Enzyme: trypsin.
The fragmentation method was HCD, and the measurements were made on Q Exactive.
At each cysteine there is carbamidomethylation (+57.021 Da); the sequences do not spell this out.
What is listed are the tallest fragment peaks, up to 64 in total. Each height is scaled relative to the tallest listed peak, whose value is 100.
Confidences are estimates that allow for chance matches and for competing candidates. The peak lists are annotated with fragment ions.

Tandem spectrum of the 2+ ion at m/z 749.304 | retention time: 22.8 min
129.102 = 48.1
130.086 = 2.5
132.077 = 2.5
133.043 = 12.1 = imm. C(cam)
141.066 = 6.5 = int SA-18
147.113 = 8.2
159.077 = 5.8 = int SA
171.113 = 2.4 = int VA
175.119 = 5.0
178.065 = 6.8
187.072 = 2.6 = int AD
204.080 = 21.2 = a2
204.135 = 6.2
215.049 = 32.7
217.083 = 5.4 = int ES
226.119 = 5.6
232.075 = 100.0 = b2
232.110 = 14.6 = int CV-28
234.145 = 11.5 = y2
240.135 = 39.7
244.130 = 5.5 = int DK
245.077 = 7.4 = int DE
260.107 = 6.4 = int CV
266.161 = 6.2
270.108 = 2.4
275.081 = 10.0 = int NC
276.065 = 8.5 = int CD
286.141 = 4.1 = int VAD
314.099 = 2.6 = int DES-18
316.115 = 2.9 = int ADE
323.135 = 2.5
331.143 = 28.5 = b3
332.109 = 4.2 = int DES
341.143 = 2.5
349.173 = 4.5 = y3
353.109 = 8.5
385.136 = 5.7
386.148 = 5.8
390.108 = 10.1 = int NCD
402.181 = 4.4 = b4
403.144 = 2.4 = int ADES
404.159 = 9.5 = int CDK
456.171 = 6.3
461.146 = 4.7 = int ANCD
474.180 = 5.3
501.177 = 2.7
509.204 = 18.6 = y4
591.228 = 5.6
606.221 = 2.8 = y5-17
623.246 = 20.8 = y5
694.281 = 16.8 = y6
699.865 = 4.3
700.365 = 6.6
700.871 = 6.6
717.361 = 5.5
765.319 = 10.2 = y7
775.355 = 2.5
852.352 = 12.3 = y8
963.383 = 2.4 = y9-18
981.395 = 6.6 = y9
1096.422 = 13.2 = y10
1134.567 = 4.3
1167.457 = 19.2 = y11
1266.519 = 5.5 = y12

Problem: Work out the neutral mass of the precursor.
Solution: 1496.593 Da, from (m/z − 1.00728) × 2.

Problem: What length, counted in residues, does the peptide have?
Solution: A total of 14 residues.

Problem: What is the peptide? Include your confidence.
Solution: ACVADESAANCDKS (0.99)

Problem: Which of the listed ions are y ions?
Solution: y2, y3, y4, y5, y6, y7, y8, y9, y10, y11 and y12.

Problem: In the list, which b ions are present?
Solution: b2, b3 and b4.

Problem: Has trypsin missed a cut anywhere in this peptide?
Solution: The enzyme failed to cut after K13, giving a count of 1.

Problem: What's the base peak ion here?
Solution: The peak at m/z 232.075 is b2: the first 2 residues (AC), charge 1+.